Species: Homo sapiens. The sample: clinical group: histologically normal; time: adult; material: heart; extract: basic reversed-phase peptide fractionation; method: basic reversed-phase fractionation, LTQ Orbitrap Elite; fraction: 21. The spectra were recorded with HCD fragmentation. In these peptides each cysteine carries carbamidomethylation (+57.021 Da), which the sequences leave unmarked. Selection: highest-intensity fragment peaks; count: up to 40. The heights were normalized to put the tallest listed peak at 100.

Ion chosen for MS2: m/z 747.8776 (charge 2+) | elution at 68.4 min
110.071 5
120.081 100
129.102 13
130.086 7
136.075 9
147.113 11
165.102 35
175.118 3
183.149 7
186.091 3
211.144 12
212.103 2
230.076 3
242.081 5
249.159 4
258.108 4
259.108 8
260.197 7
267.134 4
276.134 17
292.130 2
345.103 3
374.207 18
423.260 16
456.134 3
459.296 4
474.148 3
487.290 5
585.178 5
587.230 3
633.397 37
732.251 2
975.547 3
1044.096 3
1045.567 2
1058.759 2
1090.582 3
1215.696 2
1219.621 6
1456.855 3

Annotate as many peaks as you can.
120.081 is imm. F, 129.102 is y(1)-H2O, 130.086 is y(1)-NH3, 136.075 is imm. Y, 147.113 is y(1), 183.149 is internal IP-CO, 211.144 is internal IP, 230.076 is internal DN, 258.108 is internal QE, 259.108 is b(2)-NH3, 260.197 is y(2), 276.134 is b(2), 345.103 is internal DND, 374.207 is internal PLY, 423.260 is y(3), 474.148 is internal EDND, 487.290 is internal IPLY, 633.397 is y(5), 732.251 is b(6)-NH3, 975.547 is y(8), 1090.582 is y(9), 1219.621 is y(10)

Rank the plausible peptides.
FQEDNDIPLYLK - very high